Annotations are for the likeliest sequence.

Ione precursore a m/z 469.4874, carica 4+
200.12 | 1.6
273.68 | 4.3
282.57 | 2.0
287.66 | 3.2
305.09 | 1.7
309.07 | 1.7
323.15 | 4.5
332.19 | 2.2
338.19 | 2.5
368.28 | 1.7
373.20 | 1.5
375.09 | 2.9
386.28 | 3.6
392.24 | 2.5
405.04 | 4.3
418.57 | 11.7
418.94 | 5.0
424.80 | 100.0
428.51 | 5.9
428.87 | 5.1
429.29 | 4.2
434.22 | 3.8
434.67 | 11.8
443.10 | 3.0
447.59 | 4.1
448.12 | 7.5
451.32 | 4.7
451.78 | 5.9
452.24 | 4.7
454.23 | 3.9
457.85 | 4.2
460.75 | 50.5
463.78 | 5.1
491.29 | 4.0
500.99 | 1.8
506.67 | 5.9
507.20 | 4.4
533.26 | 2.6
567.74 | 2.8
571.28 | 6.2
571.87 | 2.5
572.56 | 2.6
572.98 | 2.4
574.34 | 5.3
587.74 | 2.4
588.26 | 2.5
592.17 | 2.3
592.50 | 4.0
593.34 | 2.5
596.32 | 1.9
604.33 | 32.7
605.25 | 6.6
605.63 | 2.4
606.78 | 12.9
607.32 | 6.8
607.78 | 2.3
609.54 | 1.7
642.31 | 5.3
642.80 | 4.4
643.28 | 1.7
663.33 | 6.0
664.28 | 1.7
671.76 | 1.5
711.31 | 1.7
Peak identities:
  533.26 y5
  604.33 y6
  606.78 y11 2+
  434.22 b1
  491.29 b2
  424.80 b9 3+
  418.57 b9-H2O 3+
  605.25 y6 M+1
Top hit: [TMTpro]-EGTAAEHRDASAAER, probability 0.99
PTMs: a TMTpro tag on the N-terminus
Elemental formula: C69[13C]7H124N24[15N]2O29
Calculated monoisotopic mass: 1873.9203 Da
Error: +0.1 ppm
Share of listed intensity explained: 41%
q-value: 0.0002
Source protein: Peptidoglycan binding domain 1 (KY5_7458, A0A291QLT2)
Residues the ladder does not order: T3-A4, A5-D9, S11-R15

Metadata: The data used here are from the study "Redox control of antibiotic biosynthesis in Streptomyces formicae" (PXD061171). Source species: Streptomyces formicae. Sample conditions: material: whole-cell biomass; medium: SFM agar; time: 5 days growth. The proteins underwent trypsin digestion. Acquired on Orbitrap Eclipse with CID. Fragment tolerance: 0.5 m/z.